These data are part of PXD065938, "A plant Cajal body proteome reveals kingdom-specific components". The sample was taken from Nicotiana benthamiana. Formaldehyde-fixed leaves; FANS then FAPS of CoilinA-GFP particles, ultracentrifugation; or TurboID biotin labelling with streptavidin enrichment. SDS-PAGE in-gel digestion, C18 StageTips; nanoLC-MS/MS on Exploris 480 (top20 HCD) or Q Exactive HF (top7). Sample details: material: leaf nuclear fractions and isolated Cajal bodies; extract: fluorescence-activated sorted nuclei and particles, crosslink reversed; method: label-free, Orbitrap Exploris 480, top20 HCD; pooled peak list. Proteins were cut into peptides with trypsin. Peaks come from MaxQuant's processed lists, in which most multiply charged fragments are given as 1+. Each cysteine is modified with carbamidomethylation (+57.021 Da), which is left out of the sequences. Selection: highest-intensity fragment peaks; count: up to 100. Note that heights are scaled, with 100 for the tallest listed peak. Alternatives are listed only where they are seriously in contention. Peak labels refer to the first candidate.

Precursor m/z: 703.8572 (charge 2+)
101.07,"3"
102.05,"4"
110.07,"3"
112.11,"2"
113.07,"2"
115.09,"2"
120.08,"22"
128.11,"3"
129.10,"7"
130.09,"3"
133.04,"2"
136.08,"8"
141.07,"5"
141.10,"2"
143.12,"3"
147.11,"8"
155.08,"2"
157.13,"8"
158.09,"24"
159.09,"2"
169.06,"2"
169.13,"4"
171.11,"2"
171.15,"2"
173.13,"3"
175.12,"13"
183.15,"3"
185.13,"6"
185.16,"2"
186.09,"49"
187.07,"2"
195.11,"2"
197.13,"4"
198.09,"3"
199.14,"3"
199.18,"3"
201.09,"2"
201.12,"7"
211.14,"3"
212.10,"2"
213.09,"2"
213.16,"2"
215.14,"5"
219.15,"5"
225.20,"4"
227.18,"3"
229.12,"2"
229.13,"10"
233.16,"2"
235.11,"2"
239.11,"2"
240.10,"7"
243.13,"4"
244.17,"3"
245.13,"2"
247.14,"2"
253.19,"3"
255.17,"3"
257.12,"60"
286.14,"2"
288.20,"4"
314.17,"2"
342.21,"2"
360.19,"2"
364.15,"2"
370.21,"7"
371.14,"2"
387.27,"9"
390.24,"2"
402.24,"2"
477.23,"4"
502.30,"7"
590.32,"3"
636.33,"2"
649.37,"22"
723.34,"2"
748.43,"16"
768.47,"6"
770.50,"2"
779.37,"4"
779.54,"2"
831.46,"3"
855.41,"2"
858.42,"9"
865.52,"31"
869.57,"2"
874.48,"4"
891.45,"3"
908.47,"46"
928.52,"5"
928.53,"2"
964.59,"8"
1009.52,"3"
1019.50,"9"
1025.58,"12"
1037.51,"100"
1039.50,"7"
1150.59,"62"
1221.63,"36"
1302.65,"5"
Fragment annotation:
- y1, 175.12
- y2, 288.20
- y3, 387.27
- y4, 502.30
- y5, 649.37
- y6, 748.43
- y7, 908.47
- y8, 1037.51
- y9, 1150.59
- y10, 1221.63
- b2, 186.09
- b3, 257.12
- b4, 370.21
- y7-NH3, 891.45
- y8-H2O, 1019.50
- b2-NH3, 169.06
- b3-H2O, 239.11
- b3-NH3, 240.10
- a2, 158.09
- a3, 229.13
- a4, 342.21
- AI-CO internal, 157.13
- AI internal, 185.13
- VI-CO internal, 185.16
- VI internal, 213.16
- IE-CO internal, 215.14
- VF-CO internal, 219.15
- IE internal, 243.13
- VF internal, 247.14
- AIE internal, 314.17
- E immonium, 102.05
- F immonium, 120.08
- C(cam) immonium, 133.04
Likeliest peptide: NAAIECVFDVIR
Confidence: confident
PTMs: only the fixed ones
Theoretical neutral mass: 1405.7024 Da
Precursor mass error: -1.8 ppm
Backbone bonds with an ion: 10 of 11
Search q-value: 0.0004